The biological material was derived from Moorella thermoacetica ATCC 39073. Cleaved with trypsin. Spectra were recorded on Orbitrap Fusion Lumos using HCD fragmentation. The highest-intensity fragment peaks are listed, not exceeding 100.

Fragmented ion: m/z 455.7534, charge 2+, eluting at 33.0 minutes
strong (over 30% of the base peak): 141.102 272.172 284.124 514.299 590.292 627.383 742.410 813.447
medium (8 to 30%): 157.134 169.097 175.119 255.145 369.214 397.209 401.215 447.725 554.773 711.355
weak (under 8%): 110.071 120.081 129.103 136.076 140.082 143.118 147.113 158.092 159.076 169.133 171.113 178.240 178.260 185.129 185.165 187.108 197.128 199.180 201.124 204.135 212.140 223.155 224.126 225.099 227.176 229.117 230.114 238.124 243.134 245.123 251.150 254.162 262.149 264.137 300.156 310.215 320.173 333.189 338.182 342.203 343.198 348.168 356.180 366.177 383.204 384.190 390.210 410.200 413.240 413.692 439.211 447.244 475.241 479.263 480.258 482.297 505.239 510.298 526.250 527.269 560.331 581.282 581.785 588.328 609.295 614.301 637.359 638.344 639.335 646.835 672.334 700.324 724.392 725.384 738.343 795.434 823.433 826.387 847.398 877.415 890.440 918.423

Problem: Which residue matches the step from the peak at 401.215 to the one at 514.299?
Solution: Spacing 113.084 -> leucine or isoleucine (L/I), residue mass 113.084.

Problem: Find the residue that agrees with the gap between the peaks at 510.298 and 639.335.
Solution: The distance between the peaks is 129.037, which fits the residue mass of glutamate (E), 129.043.

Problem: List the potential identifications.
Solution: PADILEPR
Match confidence: 99%
Runners-up: n/a

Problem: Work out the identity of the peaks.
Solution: 141.10 is a2; 158.09 is y1-NH3; 169.10 is b2; 175.12 is y1; 199.18 is internal IL-CO; 201.12 is internal DI-CO; 227.18 is internal IL; 229.12 is internal DI; 243.13 is internal LE; 254.16 is y2-H2O; 255.15 is y2-NH3; 272.17 is y2; 284.12 is b3; 300.16 is internal ADI; 342.20 is internal DIL; 369.21 is a4; 383.20 is y3-H2O; 384.19 is y3-NH3; 397.21 is b4; 401.22 is y3; 413.24 is internal ADIL; 447.24 is precursor-NH3++; 482.30 is a5; 510.30 is b5; 514.30 is y4; 627.38 is y5; 639.34 is b6; 724.39 is y6-H2O; 725.38 is y6-NH3; 742.41 is y6; 795.43 is y7-H2O; 813.45 is y7

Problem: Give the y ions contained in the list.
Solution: y1, y2, y3, y4, y5, y6 and y7.

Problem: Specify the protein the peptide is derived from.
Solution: Acetyl-CoA carboxylase, biotin carboxyl carrier protein (Moth_1525, Q2RIA5), residues 425 to 432 (shared; other genes: 1).